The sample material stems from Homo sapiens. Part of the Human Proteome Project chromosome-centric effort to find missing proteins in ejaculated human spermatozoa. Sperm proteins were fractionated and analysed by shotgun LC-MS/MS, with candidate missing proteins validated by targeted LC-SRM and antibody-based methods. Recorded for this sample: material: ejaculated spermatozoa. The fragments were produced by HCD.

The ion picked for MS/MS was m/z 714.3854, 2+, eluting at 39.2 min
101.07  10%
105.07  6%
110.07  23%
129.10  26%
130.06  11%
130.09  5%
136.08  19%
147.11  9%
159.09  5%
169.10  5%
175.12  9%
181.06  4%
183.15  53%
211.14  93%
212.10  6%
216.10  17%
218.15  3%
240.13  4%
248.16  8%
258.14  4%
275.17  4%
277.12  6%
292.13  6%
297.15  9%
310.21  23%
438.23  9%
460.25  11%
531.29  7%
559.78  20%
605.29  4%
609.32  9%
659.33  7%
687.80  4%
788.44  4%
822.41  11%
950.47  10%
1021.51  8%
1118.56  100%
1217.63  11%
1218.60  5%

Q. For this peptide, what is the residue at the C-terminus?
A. The residue is arginine (R).

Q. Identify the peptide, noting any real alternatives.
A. PIVPAQYQAPSTR - almost certain

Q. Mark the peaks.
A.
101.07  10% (Q immonium)
105.07  6% (unknown)
110.07  23% (unknown)
129.10  26% (unknown)
130.06  11% (unknown)
130.09  5% (unknown)
136.08  19% (Y immonium)
147.11  9% (unknown)
159.09  5% (unknown)
169.10  5% (int(PA))
175.12  9% (y1)
181.06  4% (unknown)
183.15  53% (a2)
211.14  93% (b2)
212.10  6% (unknown)
216.10  17% (unknown)
218.15  3% (unknown)
240.13  4% (unknown)
248.16  8% (unknown)
258.14  4% (unknown)
275.17  4% (unknown)
277.12  6% (unknown)
292.13  6% (int(QY))
297.15  9% (int(PAQ))
310.21  23% (b3)
438.23  9% (unknown)
460.25  11% (y4)
531.29  7% (y5)
559.78  20% (y10(2+))
605.29  4% (unknown)
609.32  9% (y11(2+))
659.33  7% (unknown)
687.80  4% (unknown)
788.44  4% (unknown)
822.41  11% (y7)
950.47  10% (y8)
1021.51  8% (y9)
1118.56  100% (y10)
1217.63  11% (y11)
1218.60  5% (unknown)

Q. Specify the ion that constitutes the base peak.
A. m/z 1118.56 represents y10, namely the last 10 residues (PAQYQAPSTR), charge 1+.

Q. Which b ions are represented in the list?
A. b2 and b3.